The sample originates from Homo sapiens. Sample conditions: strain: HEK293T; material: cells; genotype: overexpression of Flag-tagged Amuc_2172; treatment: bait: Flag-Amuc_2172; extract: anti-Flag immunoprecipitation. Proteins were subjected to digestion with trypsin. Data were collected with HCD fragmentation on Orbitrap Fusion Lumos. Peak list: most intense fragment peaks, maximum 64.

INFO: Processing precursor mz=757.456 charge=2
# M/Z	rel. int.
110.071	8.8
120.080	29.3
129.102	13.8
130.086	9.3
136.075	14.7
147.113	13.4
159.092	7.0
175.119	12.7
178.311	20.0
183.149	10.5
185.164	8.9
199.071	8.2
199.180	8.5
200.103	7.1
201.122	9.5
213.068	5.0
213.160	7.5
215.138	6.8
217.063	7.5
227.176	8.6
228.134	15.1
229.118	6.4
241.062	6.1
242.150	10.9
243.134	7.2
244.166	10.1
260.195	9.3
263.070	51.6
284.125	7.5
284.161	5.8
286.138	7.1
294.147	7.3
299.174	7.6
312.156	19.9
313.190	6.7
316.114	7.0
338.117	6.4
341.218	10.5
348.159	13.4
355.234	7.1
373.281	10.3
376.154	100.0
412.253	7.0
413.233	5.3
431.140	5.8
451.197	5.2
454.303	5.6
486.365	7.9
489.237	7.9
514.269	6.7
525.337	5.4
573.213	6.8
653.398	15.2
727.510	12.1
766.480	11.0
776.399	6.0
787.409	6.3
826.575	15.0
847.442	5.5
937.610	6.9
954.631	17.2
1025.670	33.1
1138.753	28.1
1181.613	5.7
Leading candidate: M(ox)DILAQVLQILLK
Certainty: almost certain
PTMs: oxidation on M1
Formula: C69H124N16O19S
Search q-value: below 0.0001
Source protein: Cullin-1 (CUL1, Q13616)
Observed mass: 1512.897 Da
Interpreted peaks: b3+ (376.154); b2+ (263.070); y9+ (1025.670); y10+ (1138.753); b3-CH4SO+ (312.156); y8+ (954.631); internal-QV (228.134); y7+ (826.575); y1-H2O+ (129.102); a3+ (348.159); y1+ (147.113); y6+ (727.510); internal-LQ (242.150); internal-QVL (341.218); y3+ (373.281); internal-DI-CO (201.122); y2+ (260.195); y1-NH3+ (130.086); internal-VL-CO (185.164); internal-IL (227.176); internal-IL-CO (199.180); b2-CH4SO+ (199.071); y4+ (486.365); b4+ (489.237); internal-AQV (299.174); internal-VL (213.160); internal-LQI (355.234); internal-AQ (200.103); internal-LAQV (412.253); y8-NH3+ (937.610); internal-LAQ (313.190); internal-DI (229.118); b7+ (787.409); internal-VLQI (454.303)